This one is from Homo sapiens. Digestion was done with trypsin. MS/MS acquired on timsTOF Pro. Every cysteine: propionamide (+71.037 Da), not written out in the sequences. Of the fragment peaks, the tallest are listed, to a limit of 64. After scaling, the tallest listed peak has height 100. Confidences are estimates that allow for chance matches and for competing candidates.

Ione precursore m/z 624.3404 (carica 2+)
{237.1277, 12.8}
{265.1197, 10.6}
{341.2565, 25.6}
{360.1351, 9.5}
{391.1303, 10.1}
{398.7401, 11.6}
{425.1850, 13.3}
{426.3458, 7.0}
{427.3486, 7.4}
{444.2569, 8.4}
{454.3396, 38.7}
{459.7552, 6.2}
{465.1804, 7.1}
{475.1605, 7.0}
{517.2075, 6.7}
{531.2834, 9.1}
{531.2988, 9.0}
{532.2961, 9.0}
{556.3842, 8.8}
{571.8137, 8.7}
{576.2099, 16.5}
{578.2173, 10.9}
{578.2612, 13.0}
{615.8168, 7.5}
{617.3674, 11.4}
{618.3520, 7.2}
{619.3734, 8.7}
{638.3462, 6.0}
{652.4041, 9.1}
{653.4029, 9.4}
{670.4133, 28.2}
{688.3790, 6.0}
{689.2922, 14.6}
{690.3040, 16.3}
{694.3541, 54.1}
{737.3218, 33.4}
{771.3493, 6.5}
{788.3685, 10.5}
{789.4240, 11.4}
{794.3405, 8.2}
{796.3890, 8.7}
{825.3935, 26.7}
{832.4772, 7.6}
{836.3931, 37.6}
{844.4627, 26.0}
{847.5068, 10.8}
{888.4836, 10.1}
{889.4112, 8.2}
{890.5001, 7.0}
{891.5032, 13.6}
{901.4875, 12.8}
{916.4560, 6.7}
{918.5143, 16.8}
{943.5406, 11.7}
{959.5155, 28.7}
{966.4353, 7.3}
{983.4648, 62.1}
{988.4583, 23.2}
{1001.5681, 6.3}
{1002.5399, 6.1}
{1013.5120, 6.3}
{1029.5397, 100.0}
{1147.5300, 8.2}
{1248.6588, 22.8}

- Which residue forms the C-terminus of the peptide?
  S, serine.

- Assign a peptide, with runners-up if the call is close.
  KIVITDCGQLS
Confidence: 99%

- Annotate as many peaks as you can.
  341.2565 b3
360.1351 internal CGQ
391.1303 internal TDC
426.3458 a4
454.3396 b4
475.1605 internal DCGQ
571.8137 b10²⁺
578.2612 y5
615.8168 p-NH3²⁺
652.4041 b6-H2O
670.4133 b6
794.3405 y7
844.4627 b7
889.4112 y8-H2O
901.4875 b8
1029.5397 b9